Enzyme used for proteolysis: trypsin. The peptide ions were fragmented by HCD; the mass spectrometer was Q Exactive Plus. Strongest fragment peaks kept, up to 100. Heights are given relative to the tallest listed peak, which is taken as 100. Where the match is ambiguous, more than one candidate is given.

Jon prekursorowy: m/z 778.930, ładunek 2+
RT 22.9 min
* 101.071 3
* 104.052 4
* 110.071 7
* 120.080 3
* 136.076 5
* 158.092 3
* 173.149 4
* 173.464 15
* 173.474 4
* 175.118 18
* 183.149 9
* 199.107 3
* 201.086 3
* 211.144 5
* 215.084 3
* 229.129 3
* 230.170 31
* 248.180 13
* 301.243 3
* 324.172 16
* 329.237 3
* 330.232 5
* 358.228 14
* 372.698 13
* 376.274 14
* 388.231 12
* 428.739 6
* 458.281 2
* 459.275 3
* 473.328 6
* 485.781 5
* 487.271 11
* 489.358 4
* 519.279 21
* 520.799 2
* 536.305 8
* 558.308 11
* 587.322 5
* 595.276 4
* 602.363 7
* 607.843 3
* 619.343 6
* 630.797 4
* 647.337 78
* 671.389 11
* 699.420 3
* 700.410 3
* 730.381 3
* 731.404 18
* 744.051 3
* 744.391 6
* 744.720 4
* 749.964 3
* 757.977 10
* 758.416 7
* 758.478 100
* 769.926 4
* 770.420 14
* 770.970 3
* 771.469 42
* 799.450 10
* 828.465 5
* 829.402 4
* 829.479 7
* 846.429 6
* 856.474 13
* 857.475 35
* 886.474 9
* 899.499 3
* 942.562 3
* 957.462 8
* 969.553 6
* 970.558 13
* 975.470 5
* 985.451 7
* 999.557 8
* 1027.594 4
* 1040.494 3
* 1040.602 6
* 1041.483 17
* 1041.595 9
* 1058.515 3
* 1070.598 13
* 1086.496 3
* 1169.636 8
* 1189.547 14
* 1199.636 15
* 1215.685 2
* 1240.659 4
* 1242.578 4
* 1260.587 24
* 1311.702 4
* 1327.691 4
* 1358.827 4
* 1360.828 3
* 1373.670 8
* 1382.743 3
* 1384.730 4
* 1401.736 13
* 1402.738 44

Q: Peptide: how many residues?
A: Number of residues: 13.

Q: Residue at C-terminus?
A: R, that is, arginine.

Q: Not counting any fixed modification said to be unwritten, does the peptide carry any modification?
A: Yes. What should be reported: a TMT 6/10/11-plex tag on the N-terminus.

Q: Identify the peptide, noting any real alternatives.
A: (tmt)-QEALQGLAEAAAR [0.99]

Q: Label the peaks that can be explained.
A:
101.071: Imm-Q
158.092: y1-NH3
175.118: y1
229.129: y2-NH3
230.170: whole tag
330.232: a1
358.228: b1
388.231: y4
459.275: a2
487.271: b2
558.308: b3
671.389: b4
758.416: y8
769.926: prec-H2O^2
770.420: prec-NH3^2
799.450: b5
856.474: b6
886.474: y9
969.553: b7
999.557: y10
1040.602: b8
1070.598: y11
1169.636: b9
1199.636: y12
1240.659: b10
1311.702: b11
1382.743: b12

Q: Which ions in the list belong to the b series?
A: b1, b2, b3, b4, b5, b6, b7, b8, b9, b10, b11 and b12.

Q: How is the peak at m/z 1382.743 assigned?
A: mz=1382.743; ion=b12; description=the first 12 residues (QEALQGLAEAAA), charge 1+

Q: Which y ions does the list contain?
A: y1, y4, y8, y9, y10, y11 and y12.